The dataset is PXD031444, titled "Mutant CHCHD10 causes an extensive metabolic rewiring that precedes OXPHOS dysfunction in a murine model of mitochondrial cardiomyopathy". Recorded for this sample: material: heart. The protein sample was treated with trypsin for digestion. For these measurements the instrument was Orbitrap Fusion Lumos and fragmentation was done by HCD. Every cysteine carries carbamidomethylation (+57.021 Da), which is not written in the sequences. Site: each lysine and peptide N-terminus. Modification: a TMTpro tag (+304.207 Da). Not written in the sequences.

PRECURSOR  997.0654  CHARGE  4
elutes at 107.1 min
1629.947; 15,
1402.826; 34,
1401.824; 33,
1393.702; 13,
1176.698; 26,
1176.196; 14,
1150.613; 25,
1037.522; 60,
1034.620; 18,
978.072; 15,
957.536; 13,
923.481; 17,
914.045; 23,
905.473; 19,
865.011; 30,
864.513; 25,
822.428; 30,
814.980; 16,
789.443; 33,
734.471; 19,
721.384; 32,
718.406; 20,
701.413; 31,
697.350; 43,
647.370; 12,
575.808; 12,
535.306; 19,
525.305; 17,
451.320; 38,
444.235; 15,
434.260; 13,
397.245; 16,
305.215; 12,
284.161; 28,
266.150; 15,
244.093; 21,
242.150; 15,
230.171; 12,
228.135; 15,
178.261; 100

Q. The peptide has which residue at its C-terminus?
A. Lysine, K.

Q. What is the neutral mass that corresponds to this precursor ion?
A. 3984.232 Da, from (m/z − 1.00728) × 4.

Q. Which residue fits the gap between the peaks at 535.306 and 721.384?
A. That is a gap of 186.078, so it matches tryptophan (W) (residue mass 186.079).

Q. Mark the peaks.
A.
| m/z | ion |
|---|---|
| 451.32 | y1 +K |
| 1401.82 | y9 |
| 701.41 | y9^2 |
| 814.98 | y11^2 +NL |
| 864.51 | y12^2 +V |
| 914.05 | y13^2 +V |
| 978.07 | y14^2 +Q |
| 1034.62 | y15^2 +L |
| 1176.20 | y18^2 +PSV |
| 434.26 | b1 +E |
| 535.31 | b2 +T |
| 721.38 | b3 +W |
| 822.43 | b4 +T |
| 923.48 | b5 +T |
| 1037.52 | b6 +N |
| 1150.61 | b7 +I |
| 1393.70 | b9 +NE |
| 905.47 | b5-H2O |
| 228.14 | int(NI) |
| 242.15 | int(IQ) |
| 244.09 | int(NE) |
| 266.15 | int(PSV-H2O) |
| 284.16 | int(PSV) |
| 397.25 | int(PSVL) |
| 525.31 | int(PSVLQ) |
| 305.22 | cleaved tag |
| 865.01 | y12^2 13C |
| 1176.70 | y18^2 13C |
| 1402.83 | y9 13C |

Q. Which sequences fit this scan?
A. ETWTTNINEIQPSVLQVVNLPIVERPVCK
Est. probability: 90%
Other possibilities: none

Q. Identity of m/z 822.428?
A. What appears at m/z 822.428 is b4, namely the first 4 residues (ETWT), charge 1+.

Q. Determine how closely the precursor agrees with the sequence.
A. With a calculated m/z of 997.0574, the error comes to +8.1 ppm.

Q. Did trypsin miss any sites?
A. No, none.

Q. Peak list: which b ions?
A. b1, b2, b3, b4, b5, b6, b7 and b9.